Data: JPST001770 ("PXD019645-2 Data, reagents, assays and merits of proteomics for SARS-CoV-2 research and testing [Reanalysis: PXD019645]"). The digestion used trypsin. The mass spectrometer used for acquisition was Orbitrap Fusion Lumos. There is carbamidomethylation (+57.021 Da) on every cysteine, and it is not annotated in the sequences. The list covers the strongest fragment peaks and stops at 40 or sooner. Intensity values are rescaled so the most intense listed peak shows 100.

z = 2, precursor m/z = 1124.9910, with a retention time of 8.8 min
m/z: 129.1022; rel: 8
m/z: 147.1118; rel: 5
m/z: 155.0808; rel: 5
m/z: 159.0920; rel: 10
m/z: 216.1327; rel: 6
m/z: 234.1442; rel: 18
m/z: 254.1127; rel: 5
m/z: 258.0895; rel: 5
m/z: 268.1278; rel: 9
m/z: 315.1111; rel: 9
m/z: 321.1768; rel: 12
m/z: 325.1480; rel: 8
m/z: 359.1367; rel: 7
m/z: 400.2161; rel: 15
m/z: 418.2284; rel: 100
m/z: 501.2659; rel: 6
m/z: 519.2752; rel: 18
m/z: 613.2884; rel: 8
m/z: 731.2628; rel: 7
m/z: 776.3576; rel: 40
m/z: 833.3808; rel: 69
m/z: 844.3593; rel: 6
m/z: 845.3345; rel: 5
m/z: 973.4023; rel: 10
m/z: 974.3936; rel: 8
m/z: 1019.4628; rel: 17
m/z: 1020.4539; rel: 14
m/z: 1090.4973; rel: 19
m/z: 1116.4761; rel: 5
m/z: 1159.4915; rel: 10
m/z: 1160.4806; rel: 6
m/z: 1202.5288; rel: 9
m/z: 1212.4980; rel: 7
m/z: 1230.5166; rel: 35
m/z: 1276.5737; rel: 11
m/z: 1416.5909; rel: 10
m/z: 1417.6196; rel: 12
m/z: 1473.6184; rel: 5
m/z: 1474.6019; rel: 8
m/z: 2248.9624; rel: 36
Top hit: KGGPGSECAEWAWGPCTPSSK (99%)
Elemental formula: C96H141N27O32S2
Error: -0.1 ppm
Matched intensity: 85%
Measured neutral mass: 2247.967 Da
Residues whose order the peaks leave open: K1-E7, C8-A9, P15-C16
Identified fragments: 129.1022 -> y1-H2O | 147.1118 -> y1 | 155.0808 -> int GP | 159.0920 -> imm. W | 216.1327 -> y2-H2O | 234.1442 -> y2 | 258.0895 -> int PC | 315.1111 -> int GPC | 321.1768 -> y3 | 359.1367 -> int PCT | 400.2161 -> y4-H2O | 418.2284 -> y4 | 501.2659 -> y5-H2O | 519.2752 -> y5 | 613.2884 -> b7 | 776.3576 -> y7 | 833.3808 -> y8 | 844.3593 -> b9 | 973.4023 -> b10 | 1019.4628 -> y9 | 1090.4973 -> y10 | 1116.4761 -> prec-NH3++ | 1202.5288 -> a12 | 1212.4980 -> b12-H2O | 1230.5166 -> b12 | 1276.5737 -> y11 | 1416.5909 -> b13 | 1473.6184 -> b14 | 2248.9624 -> prec